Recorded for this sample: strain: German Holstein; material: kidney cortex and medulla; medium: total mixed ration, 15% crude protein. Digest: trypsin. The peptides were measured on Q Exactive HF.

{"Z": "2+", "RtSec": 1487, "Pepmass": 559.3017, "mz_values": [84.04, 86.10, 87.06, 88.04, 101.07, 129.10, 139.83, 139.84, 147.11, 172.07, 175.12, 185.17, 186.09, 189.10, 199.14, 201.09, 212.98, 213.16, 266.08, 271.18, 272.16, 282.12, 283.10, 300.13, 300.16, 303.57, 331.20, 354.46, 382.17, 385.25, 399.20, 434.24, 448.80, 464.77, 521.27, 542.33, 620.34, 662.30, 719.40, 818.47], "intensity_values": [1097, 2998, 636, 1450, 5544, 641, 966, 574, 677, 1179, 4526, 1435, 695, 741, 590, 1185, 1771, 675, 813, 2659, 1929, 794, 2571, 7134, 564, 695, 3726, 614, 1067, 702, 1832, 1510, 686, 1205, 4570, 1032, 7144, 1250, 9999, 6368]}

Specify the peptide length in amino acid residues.
A total of 11 residues.

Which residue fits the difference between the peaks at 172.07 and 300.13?
The gap comes to 128.06. The residue that fits is glutamine (Q), residue mass 128.06.

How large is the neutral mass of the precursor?
1116.589 Da [(m/z − 1.00728) × 2].

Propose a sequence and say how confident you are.
* NGQVVVSASTR (high)

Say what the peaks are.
{"84.04": "immonium Q-NH3", "87.06": "a1", "101.07": "immonium Q", "172.07": "b2", "175.12": "y1", "186.09": "GQ internal", "199.14": "VV internal", "282.12": "b3-H2O", "283.10": "b3-NH3", "300.13": "b3", "382.17": "b4-NH3", "385.25": "VVVS internal", "399.20": "b4", "434.24": "y4", "464.77": "y9-H2O++", "521.27": "y5", "620.34": "y6", "719.40": "y7", "818.47": "y8"}

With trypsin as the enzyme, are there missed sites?
There are none.

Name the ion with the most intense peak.
The peak at m/z 719.40 belongs to y7, i.e. the last 7 residues (VVSASTR), charge 1+.

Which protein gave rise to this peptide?
Large ribosomal subunit protein uL18m (MRPL18, Q3ZBR7), residues 98 to 108; the same sequence is also encoded elsewhere (other genes: 1).

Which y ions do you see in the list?
y1, y4, y5, y6, y7 and y8.